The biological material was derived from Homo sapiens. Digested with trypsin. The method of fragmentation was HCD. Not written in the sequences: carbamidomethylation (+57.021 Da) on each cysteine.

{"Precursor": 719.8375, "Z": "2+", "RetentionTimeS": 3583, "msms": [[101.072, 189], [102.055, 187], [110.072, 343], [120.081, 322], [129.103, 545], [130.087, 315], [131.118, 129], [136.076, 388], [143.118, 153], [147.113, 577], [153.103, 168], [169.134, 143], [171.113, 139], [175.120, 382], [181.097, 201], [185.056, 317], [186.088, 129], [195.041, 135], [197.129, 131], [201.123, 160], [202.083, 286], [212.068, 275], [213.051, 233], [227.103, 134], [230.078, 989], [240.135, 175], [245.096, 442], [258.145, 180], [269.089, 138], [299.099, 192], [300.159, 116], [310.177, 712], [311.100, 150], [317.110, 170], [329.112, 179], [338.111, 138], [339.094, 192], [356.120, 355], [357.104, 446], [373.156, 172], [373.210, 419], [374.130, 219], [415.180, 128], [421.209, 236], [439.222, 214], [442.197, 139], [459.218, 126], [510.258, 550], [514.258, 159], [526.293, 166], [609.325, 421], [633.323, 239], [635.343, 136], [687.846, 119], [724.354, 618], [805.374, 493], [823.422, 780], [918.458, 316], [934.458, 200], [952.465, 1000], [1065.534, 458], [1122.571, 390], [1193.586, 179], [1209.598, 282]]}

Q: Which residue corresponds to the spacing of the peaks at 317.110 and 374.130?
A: Gap of 57.020 observed, consistent with residue mass 57.021 for glycine (G).

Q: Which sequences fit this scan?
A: DNSGLEVDVAEYK
Posterior probability: 0.99
Also possible: -

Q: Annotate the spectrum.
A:
102.055,imm(E)
129.103,y1-H2O
130.087,y1-NH3
136.076,imm(Y)
143.118,internal GL-CO
147.113,y1
171.113,internal GL
202.083,a2
212.068,b2-H2O
213.051,b2-NH3
230.078,b2
240.135,internal SGL-H2O
258.145,internal SGL
299.099,b3-H2O
310.177,y2
317.110,b3
356.120,b4-H2O
357.104,b4-NH3
374.130,b4
421.209,y3-H2O
439.222,y3
510.258,y4
609.325,y5
724.354,y6
823.422,y7
934.458,y8-H2O
952.465,y8
1122.571,y10
1209.598,y11

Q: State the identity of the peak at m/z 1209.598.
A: m/z 1209.598 corresponds to y11, i.e. the last 11 residues (SGLEVDVAEYK), charge 1+.

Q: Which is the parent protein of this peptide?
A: DNA-binding protein SATB1 (SATB1, Q01826), residues 708 to 720.